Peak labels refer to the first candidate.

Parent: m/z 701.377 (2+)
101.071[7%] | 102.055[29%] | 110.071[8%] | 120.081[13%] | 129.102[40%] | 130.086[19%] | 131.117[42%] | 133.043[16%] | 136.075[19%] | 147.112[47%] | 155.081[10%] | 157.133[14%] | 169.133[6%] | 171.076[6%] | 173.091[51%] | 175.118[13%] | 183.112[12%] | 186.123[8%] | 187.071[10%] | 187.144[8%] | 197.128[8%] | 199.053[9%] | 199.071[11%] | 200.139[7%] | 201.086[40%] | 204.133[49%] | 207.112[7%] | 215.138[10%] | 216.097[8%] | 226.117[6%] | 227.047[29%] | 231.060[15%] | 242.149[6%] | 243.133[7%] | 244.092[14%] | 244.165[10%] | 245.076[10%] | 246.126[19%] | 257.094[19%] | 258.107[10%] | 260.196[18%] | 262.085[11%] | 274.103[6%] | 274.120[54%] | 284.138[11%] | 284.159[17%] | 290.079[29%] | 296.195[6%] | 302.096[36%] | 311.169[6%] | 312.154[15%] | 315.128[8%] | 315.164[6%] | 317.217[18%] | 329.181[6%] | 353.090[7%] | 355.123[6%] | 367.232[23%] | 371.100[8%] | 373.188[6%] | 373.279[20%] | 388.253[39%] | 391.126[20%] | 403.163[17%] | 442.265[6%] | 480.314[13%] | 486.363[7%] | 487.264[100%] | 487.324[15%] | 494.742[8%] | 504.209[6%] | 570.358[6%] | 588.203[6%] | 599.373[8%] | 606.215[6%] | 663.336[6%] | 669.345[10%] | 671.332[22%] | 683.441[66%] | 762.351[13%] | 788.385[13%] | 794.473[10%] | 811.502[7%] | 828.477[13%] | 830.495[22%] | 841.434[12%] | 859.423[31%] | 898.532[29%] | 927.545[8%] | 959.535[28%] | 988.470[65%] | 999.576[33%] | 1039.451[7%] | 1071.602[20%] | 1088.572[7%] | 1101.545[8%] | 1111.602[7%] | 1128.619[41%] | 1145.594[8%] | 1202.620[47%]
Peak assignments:
  683.44 y7
  274.12 b2
  204.13 y2
  147.11 y1
  1128.62 y11
  129.10 y1-H2O
  388.25 y4
  999.58 y10
  898.53 y9
  102.06 imm. E
  367.23 int. PVVA
  391.13 int. C[Carbamidomethyl]ET
  246.13 a2
  130.09 y1-NH3
  317.22 y3
  403.16 b3
  133.04 imm. C(cam)
  487.32 y5
  480.31 int. PVVAI
  794.47 y8-NH3
  186.12 y2-H2O
  101.07 imm. Q
  811.50 y8
  1111.60 y11-NH3
  296.20 int. PVV
  504.21 b4
  242.15 int. AIG
Best match: IC[Carbamidomethyl]ETSQPVVAIGK (firm, 99%)
Formula: C60H104N16O20S
Matched intensity: 36%
From protein: Enoyl-CoA hydratase domain-containing protein 3, mitochondrial (LOC116288256, A0A6P8H669)
Protein positions: 228-240
Observed mass: 1400.739 Da
Order not shown by the fragments: I1-C2, P7-V8
Apparently also in the isolation window: AEGGEEENTILIK (2+, m/z 701.86): b2 201.09, b3 258.11, y2 260.20, b4 315.13, y3 373.28, y4 486.36, y7 830.50, y8 959.54, y9 1088.57, y10 1145.59, y11 1202.62

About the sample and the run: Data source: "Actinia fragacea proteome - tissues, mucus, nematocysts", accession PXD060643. The sample analysed here came from Actinia fragacea. Sample details: extract: SDT buffer protein extract, trypsin digest. Proteolysis was carried out with trypsin. Data were collected on Q Exactive HF.